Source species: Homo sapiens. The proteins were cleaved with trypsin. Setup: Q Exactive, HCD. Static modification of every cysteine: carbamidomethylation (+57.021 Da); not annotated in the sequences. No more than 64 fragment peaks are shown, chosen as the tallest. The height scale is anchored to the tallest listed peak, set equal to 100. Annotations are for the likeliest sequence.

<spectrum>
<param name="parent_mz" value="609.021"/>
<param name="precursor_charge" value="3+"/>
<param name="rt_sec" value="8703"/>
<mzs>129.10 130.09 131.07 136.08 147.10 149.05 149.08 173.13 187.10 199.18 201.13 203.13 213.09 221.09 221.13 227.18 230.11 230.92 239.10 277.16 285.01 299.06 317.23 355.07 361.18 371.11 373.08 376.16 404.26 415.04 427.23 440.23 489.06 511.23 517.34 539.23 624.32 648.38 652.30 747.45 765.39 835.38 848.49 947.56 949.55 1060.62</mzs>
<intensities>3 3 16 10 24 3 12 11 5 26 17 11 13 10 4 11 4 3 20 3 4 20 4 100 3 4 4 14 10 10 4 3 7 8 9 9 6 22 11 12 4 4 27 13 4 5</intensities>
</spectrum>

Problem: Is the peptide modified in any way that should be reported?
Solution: None to report.

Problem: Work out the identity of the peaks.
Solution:
129.10	y1-18
130.09	y1-17
136.08	imm. Y
199.18	a2
227.18	b2
404.26	y4
517.34	y5
648.38	y6
652.30	int. PDYYL
747.45	y7
765.39	b6
848.49	y8
947.56	y9

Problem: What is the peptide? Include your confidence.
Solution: LLPDYYLVTVMLSGIK
Match confidence: 0.99

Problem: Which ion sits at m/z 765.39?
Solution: m/z 765.39 is due to b6, that is, the first 6 residues (LLPDYY), charge 1+.

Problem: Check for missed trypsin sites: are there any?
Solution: No site was missed.

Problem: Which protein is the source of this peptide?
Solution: Staphylococcal nuclease domain-containing protein 1 (SND1, Q7KZF4), residues 212 to 227.